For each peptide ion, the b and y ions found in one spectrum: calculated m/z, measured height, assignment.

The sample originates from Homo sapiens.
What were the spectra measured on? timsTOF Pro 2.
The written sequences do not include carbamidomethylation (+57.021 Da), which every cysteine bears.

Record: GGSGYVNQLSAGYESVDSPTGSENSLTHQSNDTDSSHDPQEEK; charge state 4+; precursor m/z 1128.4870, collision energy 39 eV
521.235 100 b6
630.309 51 y5
763.337 80 b8
876.421 19 b9
1034.446 12 y18²⁺
1471.611 65 y27²⁺
1564.662 68 y29²⁺

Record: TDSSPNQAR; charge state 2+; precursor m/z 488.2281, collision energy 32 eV
304.114 67 b3
374.215 68 y3
488.258 100 y4
585.310 52 y5
672.342 85 y6
759.374 56 y7
874.401 49 y8

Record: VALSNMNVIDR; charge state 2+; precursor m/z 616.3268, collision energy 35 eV
284.197 17 b3
290.146 40 y2
403.230 46 y3
485.272 22 b5
502.298 17 y4
616.341 72 y5
730.355 16 b7
747.382 50 y6
861.425 87 y7
948.457 100 y8
1061.541 75 y9
1132.578 17 y10

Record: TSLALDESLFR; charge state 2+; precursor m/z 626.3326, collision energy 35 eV
302.171 19 b3
322.187 14 y2
373.208 16 b4
435.271 3 y3
486.292 8 b5
522.303 23 y4
601.319 12 b6
651.346 40 y5
730.362 5 b7
766.373 100 y6
879.457 26 y7
950.494 77 y8
1063.578 6 y9
1150.610 4 y10

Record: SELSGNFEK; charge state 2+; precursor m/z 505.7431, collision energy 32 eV
417.198 15 b4
423.224 12 y3
474.219 23 b5
537.267 43 y4
594.288 7 y5
681.320 100 y6
794.404 55 y7

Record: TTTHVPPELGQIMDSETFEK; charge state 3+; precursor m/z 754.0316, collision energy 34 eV
423.224 36 y3
432.217 71 b8²⁺
441.209 66 b4
488.759 70 b9²⁺
517.269 51 b10²⁺
540.278 28 b5
550.252 99 y9²⁺
581.299 100 b11²⁺
637.330 44 b6
637.841 44 b12²⁺
653.314 18 y5
699.334 50 y12²⁺
740.346 53 y6
812.382 35 y14²⁺
855.373 43 y7
860.909 49 y15²⁺
863.426 51 b8
976.510 47 b9
986.414 43 y8
1033.531 35 b10
1099.498 53 y9
1161.590 74 b11
1227.556 26 y10
1284.578 7 y11
1397.662 7 y12

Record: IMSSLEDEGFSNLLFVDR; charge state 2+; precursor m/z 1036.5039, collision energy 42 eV
290.146 59 y2
332.164 57 b3
389.214 42 y3
419.196 40 b4
536.283 100 y4
649.367 8 y5
661.323 60 b6
762.451 74 y6
776.349 8 b7
876.494 8 y7
905.392 47 b8
962.414 66 b9
963.526 67 y8
1109.482 54 b10
1110.594 27 y9
1167.616 58 y10
1296.658 45 y11
1411.685 42 y12
1540.728 28 y13